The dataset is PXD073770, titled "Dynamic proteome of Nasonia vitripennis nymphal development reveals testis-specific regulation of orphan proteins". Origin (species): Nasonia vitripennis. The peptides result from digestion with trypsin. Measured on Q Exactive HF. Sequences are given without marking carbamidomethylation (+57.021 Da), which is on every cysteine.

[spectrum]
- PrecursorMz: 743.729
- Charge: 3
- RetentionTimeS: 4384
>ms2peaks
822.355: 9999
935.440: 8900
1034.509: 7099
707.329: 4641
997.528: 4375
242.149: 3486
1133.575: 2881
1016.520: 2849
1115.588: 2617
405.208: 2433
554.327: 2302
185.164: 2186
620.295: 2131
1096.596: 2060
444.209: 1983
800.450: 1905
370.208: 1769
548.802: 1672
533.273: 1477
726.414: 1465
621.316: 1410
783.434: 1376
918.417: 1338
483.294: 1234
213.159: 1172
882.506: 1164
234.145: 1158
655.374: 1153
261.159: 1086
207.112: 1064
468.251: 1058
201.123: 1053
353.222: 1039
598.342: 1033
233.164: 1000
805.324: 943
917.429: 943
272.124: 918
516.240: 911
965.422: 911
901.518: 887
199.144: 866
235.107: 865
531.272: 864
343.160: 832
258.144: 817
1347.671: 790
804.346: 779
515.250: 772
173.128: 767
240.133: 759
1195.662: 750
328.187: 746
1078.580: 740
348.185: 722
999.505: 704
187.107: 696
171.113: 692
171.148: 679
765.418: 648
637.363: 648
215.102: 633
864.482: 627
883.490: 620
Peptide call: LQQLATAGVDVVVLDSSQGNSK
Confidence in the match: 99%
Mods: none; Matched intensity: 73%; Cleavages seen: 18 of 21; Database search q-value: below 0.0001; Protein: Inosine-5'-monophosphate dehydrogenase (A0A7M7T9R4); Residues: 266-287
Explained peaks:
171.148  int VV-CO
185.164  int VL-CO
187.107  int VD-CO
199.144  int VV
213.159  int VL
215.102  int VD
234.145  y2
242.149  b2
272.124  int GVD
328.187  int VLD
343.160  int AGVD
348.185  y3
370.208  b3
405.208  y4
483.294  b4
515.250  y5-H2O
516.240  y5-NH3
554.327  b5
620.295  y6
637.363  b6-H2O
655.374  b6
707.329  y7
726.414  b7
765.418  b8-H2O
783.434  b8
804.346  y8-H2O
805.324  y8-NH3
822.355  y8
864.482  b9-H2O
882.506  b9
917.429  y9-H2O
918.417  y9-NH3
935.440  y9
997.528  b10
1034.509  y10
1078.580  b11-H2O
1096.596  b11
1133.575  y11
1195.662  b12
1347.671  y13
Probable second peptide in the scan: GISIVDTPGILSGEK (2+), giving b2 171.113, b3 258.144, y8 800.450, y10 1016.520, y11 1115.588